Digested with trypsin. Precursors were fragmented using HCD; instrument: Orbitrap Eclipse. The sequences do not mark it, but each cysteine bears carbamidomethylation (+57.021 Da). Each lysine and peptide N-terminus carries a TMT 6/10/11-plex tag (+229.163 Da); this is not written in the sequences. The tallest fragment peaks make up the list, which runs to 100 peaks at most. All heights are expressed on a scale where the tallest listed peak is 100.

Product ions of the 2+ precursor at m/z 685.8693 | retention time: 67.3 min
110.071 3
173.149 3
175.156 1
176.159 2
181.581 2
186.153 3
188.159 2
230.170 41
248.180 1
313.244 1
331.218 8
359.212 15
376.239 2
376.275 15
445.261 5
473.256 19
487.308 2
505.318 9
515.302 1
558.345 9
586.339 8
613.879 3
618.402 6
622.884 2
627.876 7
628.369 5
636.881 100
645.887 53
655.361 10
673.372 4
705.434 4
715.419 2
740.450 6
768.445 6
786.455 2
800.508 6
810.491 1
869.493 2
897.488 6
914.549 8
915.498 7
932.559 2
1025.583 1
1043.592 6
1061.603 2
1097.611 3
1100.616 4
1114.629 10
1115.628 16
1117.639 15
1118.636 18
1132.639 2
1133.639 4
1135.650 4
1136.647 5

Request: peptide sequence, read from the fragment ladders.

A neutral mass of 1369.724 Da follows from the precursor at m/z 685.8693 with charge 2+.

Start at 19.018 (water plus a proton) and follow the y series from the C-terminus:
y1 376.275: +357.257 = K(+229.16)
y2 505.318: +129.043 = E
y3 618.402: +113.084 = L/I
Last y -> MH+ (whole peptide): 752.33 = a gap (residues unknown)

Beginning at a proton (1.007), read the b ions from the N-terminus:
b1 359.212: +358.205 = E with the terminal +229.16
b2 473.256: +114.044 = N
b3 586.339: +113.083 = L/I

Joining the ladders at b 586.339 and y 618.402: 167.00 = S(+79.97)

The spectrum is assigned to ENIS[Phospho]IEK, calculated mass 1369.726 Da. Telling L from I takes more than these masses.

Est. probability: 99%
Peak labels: {"cleaved tag": 230.17, "a1": 331.22, "b1": 359.21, "y1": 376.28, "a2": 445.26, "b2": 473.26, "y2-H2O": 487.31, "y2": 505.32, "a3": 558.35, "b3": 586.34, "y3": 618.40, "parent-H3PO4(2+)": 636.88, "b4-H3PO4": 655.36, "b5-H3PO4": 768.45, "y5-H3PO4": 800.51, "b6-H3PO4": 897.49, "y6-H3PO4": 914.55}